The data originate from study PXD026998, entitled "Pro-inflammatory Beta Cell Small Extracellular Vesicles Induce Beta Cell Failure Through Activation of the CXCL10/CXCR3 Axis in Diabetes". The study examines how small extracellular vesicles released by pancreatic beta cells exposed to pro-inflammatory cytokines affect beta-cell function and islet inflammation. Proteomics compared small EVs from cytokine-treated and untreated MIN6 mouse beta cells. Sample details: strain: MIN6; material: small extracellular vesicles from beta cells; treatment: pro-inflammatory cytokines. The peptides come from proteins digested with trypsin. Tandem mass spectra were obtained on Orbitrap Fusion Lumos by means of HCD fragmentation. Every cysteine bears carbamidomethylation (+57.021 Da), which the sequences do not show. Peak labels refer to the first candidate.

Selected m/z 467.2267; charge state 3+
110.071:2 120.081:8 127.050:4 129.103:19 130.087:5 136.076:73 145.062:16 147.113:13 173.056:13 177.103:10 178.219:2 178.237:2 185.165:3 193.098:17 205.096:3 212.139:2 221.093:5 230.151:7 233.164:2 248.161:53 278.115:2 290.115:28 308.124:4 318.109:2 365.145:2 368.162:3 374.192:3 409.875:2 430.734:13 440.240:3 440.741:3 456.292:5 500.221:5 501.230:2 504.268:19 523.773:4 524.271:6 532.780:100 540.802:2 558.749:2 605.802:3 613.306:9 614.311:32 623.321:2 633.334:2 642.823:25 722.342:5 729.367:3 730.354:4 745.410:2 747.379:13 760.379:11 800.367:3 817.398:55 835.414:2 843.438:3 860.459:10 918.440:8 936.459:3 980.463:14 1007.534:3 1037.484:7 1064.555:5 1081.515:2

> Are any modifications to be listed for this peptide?
Yep: deamidation on N1.

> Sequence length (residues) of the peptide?
It has 12 residues.

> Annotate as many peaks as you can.
120.081 Imm-F; 129.103 y1-H2O; 130.087 y1-NH3; 136.076 Imm-Y; 145.062 a2; 147.113 y1; 173.056 b2; 177.103 internal GF-CO; 193.098 internal GY-CO; 205.096 internal GF; 221.093 internal GY; 230.151 y2-H2O; 248.161 y2; 278.115 internal GYG; 308.124 a3; 318.109 b3-H2O; 368.162 internal YGF; 374.192 y6^2; 409.875 y10^3; 430.734 y7^2; 500.221 internal NRND; 504.268 y8^2; 523.773 y9-H2O^2; 524.271 y9-NH3^2; 532.780 y9^2; 605.802 y10-NH3^2; 614.311 y10^2; 633.334 y5; 642.823 y11^2; 729.367 y6-H2O; 730.354 y6-NH3; 747.379 y6; 843.438 y7-NH3; 860.459 y7; 1007.534 y8; 1037.484 b9; 1064.555 y9

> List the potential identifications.
N(deam)GYGFINRNDTK
Match confidence: 99%